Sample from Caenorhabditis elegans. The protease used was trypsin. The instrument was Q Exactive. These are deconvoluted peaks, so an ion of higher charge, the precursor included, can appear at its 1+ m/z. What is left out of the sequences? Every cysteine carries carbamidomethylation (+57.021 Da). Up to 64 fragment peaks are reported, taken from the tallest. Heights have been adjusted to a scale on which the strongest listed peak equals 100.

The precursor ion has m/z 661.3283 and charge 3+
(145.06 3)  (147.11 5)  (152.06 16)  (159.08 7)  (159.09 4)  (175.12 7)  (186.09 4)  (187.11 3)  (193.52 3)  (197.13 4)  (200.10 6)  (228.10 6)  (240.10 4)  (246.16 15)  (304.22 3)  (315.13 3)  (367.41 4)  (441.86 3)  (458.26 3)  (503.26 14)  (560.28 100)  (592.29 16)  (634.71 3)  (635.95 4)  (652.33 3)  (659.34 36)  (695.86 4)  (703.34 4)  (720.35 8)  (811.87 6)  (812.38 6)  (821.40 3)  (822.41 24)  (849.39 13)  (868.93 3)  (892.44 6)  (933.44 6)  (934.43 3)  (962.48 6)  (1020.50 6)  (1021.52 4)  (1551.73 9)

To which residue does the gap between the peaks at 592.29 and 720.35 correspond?
It works out to 128.06, which fits glutamine (Q) (residue mass 128.06).

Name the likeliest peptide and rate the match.
KSEITFN[+0.9840]AQLEQSTEQK, 95%

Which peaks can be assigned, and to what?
{"y1": 147.11, "y5": 592.29, "y6": 720.35, "y7": 849.39, "y8": 962.48, "b4": 458.26, "b7": 821.40, "b8": 892.44, "b9": 1020.50}

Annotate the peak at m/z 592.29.
The signal at m/z 592.29 is annotated y5: the last 5 residues (STEQK), charge 1+.